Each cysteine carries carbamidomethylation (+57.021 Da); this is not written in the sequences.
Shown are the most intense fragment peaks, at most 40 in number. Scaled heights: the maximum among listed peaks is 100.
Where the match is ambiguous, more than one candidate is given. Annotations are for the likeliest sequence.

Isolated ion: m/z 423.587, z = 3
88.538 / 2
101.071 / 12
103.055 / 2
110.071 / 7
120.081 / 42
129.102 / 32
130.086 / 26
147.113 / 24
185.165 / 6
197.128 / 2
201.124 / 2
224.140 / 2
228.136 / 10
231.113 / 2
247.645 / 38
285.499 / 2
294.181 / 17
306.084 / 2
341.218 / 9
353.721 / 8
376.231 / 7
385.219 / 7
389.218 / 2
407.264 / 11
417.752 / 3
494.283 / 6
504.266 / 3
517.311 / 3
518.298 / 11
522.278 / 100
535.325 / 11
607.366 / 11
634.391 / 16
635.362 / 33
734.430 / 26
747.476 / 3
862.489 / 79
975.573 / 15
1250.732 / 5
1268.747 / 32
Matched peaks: b4 at 522.278, b7 at 862.489, imm(F) at 120.081, b5 at 635.362, prec at 1268.747, y1-H2O at 129.102, b6 at 734.430, y1-NH3 at 130.086, y1 at 147.113, y2 at 294.181, y5 at 634.391, b8 at 975.573, imm(Q) at 101.071, y4 at 535.325, y3 at 407.264, y4-NH3 at 518.298, a5 at 607.366, internal VQ at 228.136, internal LVQ at 341.218, b3 at 385.219, imm(H) at 110.071, a4 at 494.283, y4-H2O at 517.311, b4-H2O at 504.266, y6 at 747.476, internal QLF at 389.218
Call: LRDHLVQLFK
Match probability: 0.99
Formula: C59H97N17O14
Calculated monoisotopic mass: 1267.7401 Da
Backbone bonds with an ion: 7 of 9
Species: Nematostella vectensis
Residues the ladder does not order: L1-D3

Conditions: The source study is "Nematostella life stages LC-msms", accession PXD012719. Organism: Nematostella vectensis. The digesting enzyme was trypsin. MS used: Q Exactive. Where isotope peaks gave a fragment's charge, it was converted to its singly charged m/z.